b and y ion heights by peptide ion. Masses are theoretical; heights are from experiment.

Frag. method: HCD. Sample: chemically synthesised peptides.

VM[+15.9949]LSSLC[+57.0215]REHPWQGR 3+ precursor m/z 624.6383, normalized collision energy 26
175.119 2 y1
247.111 21 b2
322.169 11 y5++
360.195 6 b3
360.199 6 y3
447.227 1 b4
533.271 1 y8++
546.278 1 y4
613.286 5 y9++
615.292 14 b10++
643.331 16 y5
669.828 4 y10++
713.344 13 y11++
756.858 39 b12++
756.860 39 y12++
780.390 1 y6
813.402 100 y13++
886.920 14 y14++
1092.518 1 b9
1229.577 3 b10

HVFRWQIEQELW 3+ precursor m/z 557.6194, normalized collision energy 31
205.097 77 y1
237.135 39 b2
318.181 11 y2
427.725 24 b6++
484.267 21 b7++
540.304 8 b4
548.788 47 b8++
612.817 81 b9++
677.339 100 b10++
726.383 3 b5
733.881 6 b11++
854.442 13 b6
967.526 12 b7
1096.569 19 b8
1224.627 4 b9
1353.670 9 b10

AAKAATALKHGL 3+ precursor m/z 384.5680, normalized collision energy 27
132.102 19 y1
143.081 42 b2
189.123 27 y2
227.642 4 y4++
257.653 7 b6++
271.176 12 b3
284.184 21 y5++
319.703 22 y6++
326.182 88 y3
342.214 24 b4
370.227 20 y7++
405.745 12 y8++
413.251 25 b5
441.264 59 y9++
454.277 63 y4
482.290 11 b10++
505.311 100 y10++
510.801 17 b11++
514.298 31 b6
540.830 45 y11++
567.361 60 y5
585.336 23 b7
638.398 45 y6
739.446 21 y7
810.483 15 y8
881.520 20 y9

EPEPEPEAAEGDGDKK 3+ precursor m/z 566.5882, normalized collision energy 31
147.113 15 y1
227.103 44 b2
275.208 12 y2
356.145 4 b3
410.196 7 y8++
445.714 5 y9++
447.256 6 y4
453.198 5 b4
558.762 100 y11++
562.283 3 y5
582.241 4 b5
619.305 19 y6
623.283 10 y12++
671.810 74 y13++
736.331 5 y14++
748.347 27 y7
819.384 12 y8
879.373 3 b8
890.421 14 y9
950.410 3 b9
1116.517 19 y11

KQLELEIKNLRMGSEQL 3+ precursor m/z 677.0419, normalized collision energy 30
132.102 45 y1
257.161 8 b2
260.160 18 y2
370.245 9 b3
467.245 6 y8++
499.287 11 b4
588.314 16 y10++
612.372 18 b5
644.856 18 y11++
683.414 11 b11++
741.414 45 b6
765.919 16 y13++
777.445 9 b13++
820.398 12 y7
820.961 19 b14++
854.498 28 b7
885.483 100 b15++
886.982 38 y15++
933.482 19 y8
949.512 68 b16++
951.012 45 y16++
1047.525 39 y9
1175.620 17 y10

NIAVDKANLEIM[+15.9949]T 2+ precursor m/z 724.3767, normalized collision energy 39
120.066 2 y1
228.134 100 b2
267.101 46 y2
299.171 61 b3
380.185 7 y3
398.240 6 b4
413.725 1 b8++
470.267 2 b9++
513.267 3 b5
622.312 1 y5
641.362 4 b6
712.399 11 b7
736.355 1 y6
826.442 4 b8
939.526 2 b9
1068.568 3 b10
1181.652 1 b11
1220.619 1 y11

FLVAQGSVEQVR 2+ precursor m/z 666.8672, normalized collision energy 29
175.119 41 y1
261.160 100 b2
274.187 6 y2
360.228 33 b3
402.246 10 y3
431.265 12 b4
451.738 12 y8++
487.257 7 y9++
531.289 16 y4
536.791 7 y10++
630.357 9 y5
717.389 20 y6
774.410 94 y7
902.469 53 y8
973.506 75 y9
1059.547 9 b10
1072.575 43 y10

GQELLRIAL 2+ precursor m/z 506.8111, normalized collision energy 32
132.102 12 y1
186.087 45 b2
203.139 9 y2
315.130 16 b3
316.223 1 y3
349.203 4 b6++
428.214 2 b4
441.264 1 b8++
472.324 21 y4
585.408 46 y5
697.399 16 b6
698.492 49 y6
810.483 8 b7
827.535 100 y7
881.520 7 b8

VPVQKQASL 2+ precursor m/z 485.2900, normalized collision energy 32
132.102 10 y1
197.128 35 b2
219.134 17 y2
290.171 1 y3
296.197 3 b3
337.695 1 y6++
340.708 1 b6++
376.227 1 b7++
387.229 2 y7++
418.230 5 y4
419.743 1 b8++
424.255 3 b4
435.756 100 y8++
546.325 21 y5
552.350 2 b5
674.383 35 y6
680.409 3 b6
751.446 4 b7
773.452 26 y7
838.478 1 b8
870.504 14 y8

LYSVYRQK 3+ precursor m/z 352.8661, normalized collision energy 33
147.113 51 y1
275.171 5 y2
277.155 4 b2
297.672 5 y4++
347.206 4 y5++
390.722 9 y6++
431.272 13 y3
472.253 6 y7++
594.336 100 y4
693.404 38 y5
780.436 57 y6